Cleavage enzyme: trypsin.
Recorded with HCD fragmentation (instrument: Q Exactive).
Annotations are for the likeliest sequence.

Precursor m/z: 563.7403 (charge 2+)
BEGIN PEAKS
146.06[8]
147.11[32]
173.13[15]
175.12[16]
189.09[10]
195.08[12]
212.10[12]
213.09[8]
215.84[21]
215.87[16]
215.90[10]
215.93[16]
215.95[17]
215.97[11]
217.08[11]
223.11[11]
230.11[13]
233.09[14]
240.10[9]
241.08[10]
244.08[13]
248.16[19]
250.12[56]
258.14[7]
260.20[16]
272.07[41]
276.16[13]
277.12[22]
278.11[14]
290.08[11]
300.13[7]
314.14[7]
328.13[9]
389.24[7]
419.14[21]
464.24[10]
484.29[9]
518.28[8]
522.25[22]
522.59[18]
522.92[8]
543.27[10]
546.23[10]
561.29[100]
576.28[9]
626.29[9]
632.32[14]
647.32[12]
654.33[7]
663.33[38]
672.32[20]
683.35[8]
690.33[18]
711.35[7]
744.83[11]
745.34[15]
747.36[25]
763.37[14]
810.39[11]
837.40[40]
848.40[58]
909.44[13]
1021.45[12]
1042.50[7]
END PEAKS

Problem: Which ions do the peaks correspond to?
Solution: y5+ = 561.29, b2-H2O+ = 272.07, y7+ = 837.40, y1+ = 147.11, b3-H2O+ = 419.14, y6-H2O+ = 672.32, y2+ = 248.16, y6+ = 690.33, b2+ = 290.08, y4+ = 464.24, y5-H2O+ = 543.27

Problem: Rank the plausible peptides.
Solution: EC[+57.0215]FEPSETK (confidence 0.99)

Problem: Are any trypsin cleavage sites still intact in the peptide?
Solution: No missed cleavages.

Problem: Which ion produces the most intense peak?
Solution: Peak at m/z 561.29, assigned y5+: the last 5 residues (PSETK), charge 1+.

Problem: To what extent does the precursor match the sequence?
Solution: Error in ppm: +1.1 (calculated m/z 563.7397).